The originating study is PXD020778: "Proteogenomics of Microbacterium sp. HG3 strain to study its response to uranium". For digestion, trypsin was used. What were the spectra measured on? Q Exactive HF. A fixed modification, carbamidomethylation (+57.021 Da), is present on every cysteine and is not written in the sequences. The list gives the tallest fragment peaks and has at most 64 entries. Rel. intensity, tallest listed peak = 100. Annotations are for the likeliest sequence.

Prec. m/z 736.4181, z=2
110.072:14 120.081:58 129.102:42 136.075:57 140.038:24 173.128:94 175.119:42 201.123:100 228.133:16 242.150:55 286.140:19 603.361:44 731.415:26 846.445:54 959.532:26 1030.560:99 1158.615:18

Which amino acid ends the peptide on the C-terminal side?
R = arginine.

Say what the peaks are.
175.119 (y1), 603.361 (y5), 731.415 (y6), 846.445 (y7), 959.532 (y8), 1030.560 (y9), 1158.615 (y10), 201.123 (b2), 173.128 (a2), 242.150 (int LQ), 120.081 (F immonium)

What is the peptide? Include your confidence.
TVLQALDQPALFR
Estimated confidence: 99%
Alternative assignments: none

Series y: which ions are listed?
y1, y5, y6, y7, y8, y9 and y10.

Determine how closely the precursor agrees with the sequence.
Taking 736.4170 as the calculated m/z, the error equals +1.5 ppm.

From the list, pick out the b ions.
b2.

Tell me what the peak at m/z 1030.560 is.
m/z 1030.560 represents y9, namely the last 9 residues (ALDQPALFR), charge 1+.